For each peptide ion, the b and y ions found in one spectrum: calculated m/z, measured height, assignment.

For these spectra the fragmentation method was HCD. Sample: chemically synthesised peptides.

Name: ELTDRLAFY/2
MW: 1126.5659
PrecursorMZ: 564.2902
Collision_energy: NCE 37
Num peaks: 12
182.081 100 y1
243.134 10 b2
308.158 1 b5++
329.150 36 y2
615.310 18 b5
669.372 19 y5
728.394 10 b6
784.399 18 y6
799.431 36 b7
885.446 94 y7
946.499 11 b8
998.531 5 y8

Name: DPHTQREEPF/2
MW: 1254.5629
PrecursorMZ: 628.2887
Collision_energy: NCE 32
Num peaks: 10
263.139 59 y2
350.146 8 b3
497.223 4 b8++
522.249 100 y8++
570.775 85 y9++
677.325 6 y5
805.384 18 y6
906.432 93 y7
993.438 12 b8
1043.490 19 y8

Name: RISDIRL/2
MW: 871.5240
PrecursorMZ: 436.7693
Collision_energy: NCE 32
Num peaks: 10
132.102 4 y1
270.192 5 b2
288.203 56 y2
357.224 3 b3
371.222 6 b6++
401.287 72 y3
472.251 100 b4
585.336 6 b5
603.346 6 y5
716.430 4 y6

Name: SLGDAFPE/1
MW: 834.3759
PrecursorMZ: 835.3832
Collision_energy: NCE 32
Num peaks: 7
201.123 10 b2
245.113 100 y2
258.145 4 b3
373.172 15 b4
392.182 18 y3
444.209 19 b5
591.277 7 b6

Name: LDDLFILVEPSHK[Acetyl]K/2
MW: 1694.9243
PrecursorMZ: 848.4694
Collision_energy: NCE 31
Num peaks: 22
147.113 3 y1
229.118 15 b2
317.218 14 y2
344.145 95 b3
454.277 16 y3
457.229 25 b4
490.282 3 y8++
541.309 5 y4
604.298 42 b5
620.358 10 y10++
638.362 100 y5
717.382 19 b6
734.414 2 y12++
767.405 36 y6
830.466 6 b7
866.473 66 y7
929.534 1 b8
979.557 99 y8
1092.641 62 y9
1239.710 33 y10
1352.794 2 y11
1467.821 1 y12

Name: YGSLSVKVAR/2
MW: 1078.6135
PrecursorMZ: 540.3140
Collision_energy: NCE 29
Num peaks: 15
175.119 13 y1
221.092 26 b2
246.156 10 y2
308.124 39 b3
330.214 10 y6++
345.224 16 y3
386.756 19 y7++
430.272 45 y8++
458.782 61 y9++
473.319 39 y4
572.388 29 y5
659.420 100 y6
772.504 19 y7
859.536 23 y8
916.557 26 y9

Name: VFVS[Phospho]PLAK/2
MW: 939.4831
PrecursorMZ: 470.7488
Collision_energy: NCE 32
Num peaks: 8
147.113 52 y1
218.150 28 y2
247.144 71 b2
421.215 15 y7++
428.287 100 y4
595.285 38 y5
694.354 33 y6
841.422 33 y7

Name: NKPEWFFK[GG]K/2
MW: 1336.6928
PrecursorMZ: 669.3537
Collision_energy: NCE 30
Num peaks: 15
147.113 5 y1
243.145 19 b2
389.251 19 y2
469.241 2 b4
536.319 18 y3
548.285 20 y7++
612.332 10 y8++
655.320 2 b5
683.388 14 y4
802.388 2 b6
869.467 18 y5
949.457 16 b7
998.509 8 y6
1095.562 100 y7
1191.595 1 b8

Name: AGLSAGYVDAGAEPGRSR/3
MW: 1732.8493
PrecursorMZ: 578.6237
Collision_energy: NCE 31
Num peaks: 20
129.066 3 b2
175.119 2 y1
242.150 7 b3
286.667 3 y5++
329.182 5 b4
400.219 2 b5
415.217 2 y8++
450.736 30 y9++
508.249 10 y10++
557.784 16 y11++
572.326 8 y5
639.315 15 y12++
667.826 84 y13++
703.345 58 y14++
746.861 100 y15++
803.403 5 y16++
829.427 1 y8
831.913 6 y17++
900.465 1 y9
1015.492 1 y10

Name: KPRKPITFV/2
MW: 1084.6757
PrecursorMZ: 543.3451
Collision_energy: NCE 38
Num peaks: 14
118.086 15 y1
226.155 19 b2
265.155 94 y2
304.206 11 b5++
360.748 37 b6++
382.256 31 b3
411.271 56 b7++
479.298 15 y8++
484.806 56 b8++
510.351 50 b4
607.404 17 b5
720.488 99 b6
821.536 15 b7
957.588 100 y8

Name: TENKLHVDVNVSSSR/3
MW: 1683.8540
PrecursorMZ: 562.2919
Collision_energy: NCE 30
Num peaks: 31
175.119 5 y1
231.098 43 b2
262.151 2 y2
345.140 3 b3
349.183 17 y3
362.193 22 b6++
411.727 10 b7++
436.215 100 y4
469.241 81 b8++
473.235 5 b4
518.775 17 b9++
535.283 48 y5
550.278 22 y10++
575.796 29 b10++
586.320 7 b5
606.820 12 y11++
625.330 9 b11++
649.326 71 y6
670.868 14 y12++
723.378 24 b6
727.889 71 y13++
748.395 38 y7
792.410 12 y14++
822.447 3 b7
863.422 71 y8
937.474 7 b8
962.490 26 y9
1036.542 3 b9
1099.549 14 y10
1150.585 3 b10
1212.633 3 y11